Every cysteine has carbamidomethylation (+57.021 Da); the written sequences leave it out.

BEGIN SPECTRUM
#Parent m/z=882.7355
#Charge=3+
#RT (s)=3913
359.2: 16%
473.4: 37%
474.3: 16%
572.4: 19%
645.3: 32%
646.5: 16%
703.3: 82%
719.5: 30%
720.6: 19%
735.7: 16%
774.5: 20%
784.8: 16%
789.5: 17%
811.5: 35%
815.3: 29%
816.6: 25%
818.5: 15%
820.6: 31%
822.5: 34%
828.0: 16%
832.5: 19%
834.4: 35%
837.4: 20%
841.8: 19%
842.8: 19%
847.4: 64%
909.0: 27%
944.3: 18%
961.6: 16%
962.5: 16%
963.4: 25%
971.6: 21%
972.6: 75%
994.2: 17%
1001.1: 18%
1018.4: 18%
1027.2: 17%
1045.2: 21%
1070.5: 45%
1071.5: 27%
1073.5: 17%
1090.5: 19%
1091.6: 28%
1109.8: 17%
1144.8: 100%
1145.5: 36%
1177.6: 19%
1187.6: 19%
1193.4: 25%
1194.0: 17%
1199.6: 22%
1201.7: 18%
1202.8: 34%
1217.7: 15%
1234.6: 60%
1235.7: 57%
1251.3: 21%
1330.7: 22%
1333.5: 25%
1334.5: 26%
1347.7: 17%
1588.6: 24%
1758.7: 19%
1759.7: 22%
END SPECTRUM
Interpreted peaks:
y(3): 359.2
y(7): 703.3
y(8): 774.5
b(8): 811.5
b(18)-H2O^2+: 963.4
b(9): 971.6
b(18)^2+: 972.6
b(19)^2+: 1001.1
b(10): 1070.5
b(10) M+1: 1071.5
b(22)^2+: 1144.8
y(12): 1187.6
b(11): 1199.6
b(12): 1330.7
b(14): 1588.6
b(16): 1758.7
b(16) M+1: 1759.7
Shortlist:
#1 GAPLTEELCVEMEEGLNAGSEADPK 99%
Formula: C109H176N28O44S2
Theoretical neutral mass: 2645.1837 Da
Matched intensity: 34%
Bonds covered: 12 of 24
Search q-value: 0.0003
Protein: Elongation factor 2 (TCDM_01229, V5DRS6)
Position in protein: 593-617
Organism: Trypanosoma cruzi
Residues the ladder does not order: G1-L8, G15-L16, S20-A22, D23-K25

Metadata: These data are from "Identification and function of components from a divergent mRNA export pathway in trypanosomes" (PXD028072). The analysed material came from Trypanosoma cruzi Dm28c. The sample: strain: Dm28c; genotype: wild type. Protein cleavage by trypsin. Acquired on LTQ Orbitrap XL ETD. Fragment m/z values are accurate only to about 0.5.